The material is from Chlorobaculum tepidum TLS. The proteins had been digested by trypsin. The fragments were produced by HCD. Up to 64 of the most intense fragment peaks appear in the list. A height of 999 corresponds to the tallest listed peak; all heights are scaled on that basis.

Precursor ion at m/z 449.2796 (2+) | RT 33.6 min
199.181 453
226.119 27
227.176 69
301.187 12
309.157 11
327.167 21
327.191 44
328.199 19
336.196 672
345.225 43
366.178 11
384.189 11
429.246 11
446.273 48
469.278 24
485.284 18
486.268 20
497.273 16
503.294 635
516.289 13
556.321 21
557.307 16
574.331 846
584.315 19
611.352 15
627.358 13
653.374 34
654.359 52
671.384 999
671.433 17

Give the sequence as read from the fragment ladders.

Precursor (2+) at m/z 449.2796: neutral mass 896.545 Da.

y series, C-terminal end first, starting from the mass of water plus a proton (19.018):
y ion 345.225: +326.207 = an unread stretch
y ion 446.273: +101.048 = T
y ion 503.294: +57.021 = G
y ion 574.331: +71.037 = A
y ion 671.384: +97.053 = P
MH+ minus the last y ion: 226.17 = a gap consistent with L/I + L/I

Result: [226.17]PAGT[326.207], incomplete where a mass is shown.

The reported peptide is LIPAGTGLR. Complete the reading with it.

LI accounts for the 226.17 gap (calc. 226.168).
GLR accounts for the 326.207 gap (calc. 326.207).
The whole peptide comes to 896.544 Da, against 896.545 measured.

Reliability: 99%
Identified fragments: 345.23 y(3) | 446.27 y(4) | 503.29 y(5) | 574.33 y(6) | 671.38 y(7) | 336.20 y(7)^2 | 227.18 b(2) | 328.20 y(3)-NH3 | 429.25 y(4)-NH3 | 485.28 y(5)-H2O | 486.27 y(5)-NH3 | 556.32 y(6)-H2O | 557.31 y(6)-NH3 | 653.37 y(7)-H2O | 654.36 y(7)-NH3 | 327.19 y(7)-H2O^2 | 199.18 a(2) | 226.12 internal PAG | 327.17 internal PAGT | 384.19 internal PAGTG | 497.27 internal PAGTGL